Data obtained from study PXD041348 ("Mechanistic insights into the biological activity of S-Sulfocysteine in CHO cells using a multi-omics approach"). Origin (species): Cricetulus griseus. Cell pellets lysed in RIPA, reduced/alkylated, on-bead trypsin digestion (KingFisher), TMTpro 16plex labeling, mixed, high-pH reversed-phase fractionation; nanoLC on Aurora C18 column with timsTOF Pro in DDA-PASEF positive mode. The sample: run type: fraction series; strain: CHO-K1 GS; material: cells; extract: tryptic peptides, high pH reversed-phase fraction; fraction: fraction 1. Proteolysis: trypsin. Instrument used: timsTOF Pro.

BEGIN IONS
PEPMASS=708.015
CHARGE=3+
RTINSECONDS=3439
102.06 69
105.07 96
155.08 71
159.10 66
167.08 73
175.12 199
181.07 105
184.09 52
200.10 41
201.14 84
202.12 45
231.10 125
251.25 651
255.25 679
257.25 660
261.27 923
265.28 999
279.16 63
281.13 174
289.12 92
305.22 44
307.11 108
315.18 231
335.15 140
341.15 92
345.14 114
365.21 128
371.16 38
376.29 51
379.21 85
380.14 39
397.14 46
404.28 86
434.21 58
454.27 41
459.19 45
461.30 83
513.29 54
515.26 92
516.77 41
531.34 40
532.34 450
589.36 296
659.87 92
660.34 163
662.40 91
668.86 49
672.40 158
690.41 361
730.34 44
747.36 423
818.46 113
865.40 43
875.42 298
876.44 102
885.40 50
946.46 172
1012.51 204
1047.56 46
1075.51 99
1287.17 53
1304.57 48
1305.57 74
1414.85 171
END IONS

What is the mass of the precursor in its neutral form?
2121.023 Da, calculated as (m/z − 1.00728) × 3.

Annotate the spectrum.
ion	m/z
a(1)	376.29
b(1)	404.28
b(2)	461.30
b(3)	532.34
b(4)	589.36
y(5)	660.34
b(5)-H2O	672.40
b(5)	690.41
y(6)-NH3	730.34
y(6)	747.36
b(6)	818.46
y(7)	875.42
y(8)	946.46
y(9)	1075.51
y(12)	1304.57
y(12) isotope	1305.57

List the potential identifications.
[TMTpro]-VGAGTQGGDEAQSQVEER
Confidence: confident

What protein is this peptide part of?
RING-type E3 ubiquitin transferase (I79_007301, G3HA59), residues 588 to 605 (other genes whose proteins hold it: 2).

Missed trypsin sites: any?
Missed sites: 0.